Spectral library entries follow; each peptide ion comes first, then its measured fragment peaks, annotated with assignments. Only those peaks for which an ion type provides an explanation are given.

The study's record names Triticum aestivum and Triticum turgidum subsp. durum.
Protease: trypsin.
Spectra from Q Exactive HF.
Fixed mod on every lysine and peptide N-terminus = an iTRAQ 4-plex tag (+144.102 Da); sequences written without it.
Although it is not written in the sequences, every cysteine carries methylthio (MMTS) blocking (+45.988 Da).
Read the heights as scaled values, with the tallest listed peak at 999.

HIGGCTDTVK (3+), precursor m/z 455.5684
110.071 146 H immonium
145.109 205 whole tag
217.081 75 int. TD
255.150 118 b4^2
274.187 45 y1-NH3
282.167 206 b1
291.214 999 y1
390.283 338 y2
395.250 99 b2
437.683 51 b7^2
491.330 297 y3
509.292 222 b4
606.354 73 y4
658.294 49 b5
741.322 48 b6-H2O
874.357 57 b7
ID confidence: 99%

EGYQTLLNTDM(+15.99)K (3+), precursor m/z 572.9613
136.075 341 Y immonium
145.109 313 whole tag
291.214 570 y1
374.251 392 y2-CH4SO
438.248 208 y2
466.240 241 a3
489.276 112 y3-CH4SO
494.236 320 b3
553.276 109 y3
622.291 545 b4
654.324 125 y4
704.365 328 y5-CH4SO
705.331 999 b5-H2O
723.336 729 b5
768.360 191 y5
817.448 129 y6-CH4SO
836.415 227 b6
881.439 211 y6
ID confidence: 99%

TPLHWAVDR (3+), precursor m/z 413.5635
110.071 999 H immonium
145.109 195 whole tag
158.094 72 y1-NH3
159.091 724 W immonium
175.119 390 y1
218.164 78 a1
246.157 197 b1
258.124 80 int. WA
273.120 85 y2-NH3
389.213 226 y3
392.199 78 y6^2
428.297 175 a3
456.293 553 b3
460.252 642 y4
646.323 747 y5
ID confidence: 99%

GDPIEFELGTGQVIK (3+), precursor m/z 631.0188
101.071 40 Q immonium
102.055 166 E immonium
120.080 393 F immonium
145.109 73 whole tag
159.076 58 int. GT
186.087 79 int. GQ
249.122 44 int. EF-CO
277.117 113 int. EF
285.154 33 int. GQV
287.134 46 int. TGQ
291.214 588 y1
317.157 418 b2
340.183 56 int. PIE
404.298 643 y2
414.210 114 b3
499.297 177 a4
503.365 365 y3
527.293 330 b4
614.398 90 y4-NH3
616.294 60 int. PIEFE
628.340 62 a5
656.334 999 b5
688.445 280 y5
775.405 78 a6
789.490 107 y6
803.402 431 b6
828.505 84 y7-H2O
846.515 355 y7
904.450 76 a7
914.429 34 b7-H2O
932.444 908 b7
941.583 44 y8-H2O
959.603 71 y8
1045.526 136 b8
1102.542 77 b9
ID confidence: 99%